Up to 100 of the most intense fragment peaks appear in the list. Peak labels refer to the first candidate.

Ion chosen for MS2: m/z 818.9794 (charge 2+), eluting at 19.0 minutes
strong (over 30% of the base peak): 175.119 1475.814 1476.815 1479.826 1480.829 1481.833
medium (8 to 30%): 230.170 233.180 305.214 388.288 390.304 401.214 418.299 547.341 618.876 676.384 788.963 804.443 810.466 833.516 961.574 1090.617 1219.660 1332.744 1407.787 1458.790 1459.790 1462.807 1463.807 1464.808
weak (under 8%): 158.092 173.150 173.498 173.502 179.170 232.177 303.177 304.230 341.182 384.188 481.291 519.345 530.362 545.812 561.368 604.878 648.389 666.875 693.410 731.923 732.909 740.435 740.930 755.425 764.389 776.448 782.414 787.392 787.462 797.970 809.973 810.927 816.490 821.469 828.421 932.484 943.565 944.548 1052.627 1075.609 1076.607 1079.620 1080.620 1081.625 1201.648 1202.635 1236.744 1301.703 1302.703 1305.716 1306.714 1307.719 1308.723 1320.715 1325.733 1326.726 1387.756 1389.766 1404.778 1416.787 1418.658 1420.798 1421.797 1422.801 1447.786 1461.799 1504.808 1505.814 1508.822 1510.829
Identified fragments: y(1) at 175.12, y(3) at 401.21, y(4) at 833.52, y(5) at 961.57, y(5)²⁺ at 481.29, y(6) at 1090.62, y(6)²⁺ at 545.81, y(7) at 1219.66, b(1) at 418.30, b(2) at 547.34, b(3) at 676.38, b(4) at 804.44, b(5) at 1236.74, b(5)²⁺ at 618.88, b(7)²⁺ at 731.92, y(1)-NH3 at 158.09, y(3)-NH3 at 384.19, y(4)-NH3 at 816.49, y(5)-H2O at 943.57, y(5)-NH3 at 944.55, y(7)-H2O at 1201.65, y(7)-NH3 at 1202.64, a(1) at 390.30, a(2) at 519.35, a(3) at 648.39, a(4) at 776.45, parent-H2O²⁺ at 809.97, parent-NH3²⁺ at 810.47, int EQK(+304.21)P at 787.46, tag ion at 305.21
Match: (+304.21)-LEEQK(+304.21)PER
Confidence: 0.99
Other contenders: none close
PTMs: a TMTpro tag on the N-terminus and a TMTpro tag on K5 | Chemical formula: C59[13C]14H123N15[15N]4O22 | Monoisotopic mass: 1635.9441 Da | Intensity explained: 30% | Observed mass: 1635.944 Da

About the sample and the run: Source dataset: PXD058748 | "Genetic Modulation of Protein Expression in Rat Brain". The sample was prepared from Rattus norvegicus. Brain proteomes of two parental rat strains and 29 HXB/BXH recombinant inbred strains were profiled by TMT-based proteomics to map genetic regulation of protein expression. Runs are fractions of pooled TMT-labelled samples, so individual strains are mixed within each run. The sample: material: whole brain. Proteolysis: trypsin. How were the spectra acquired? On Orbitrap Fusion, using HCD.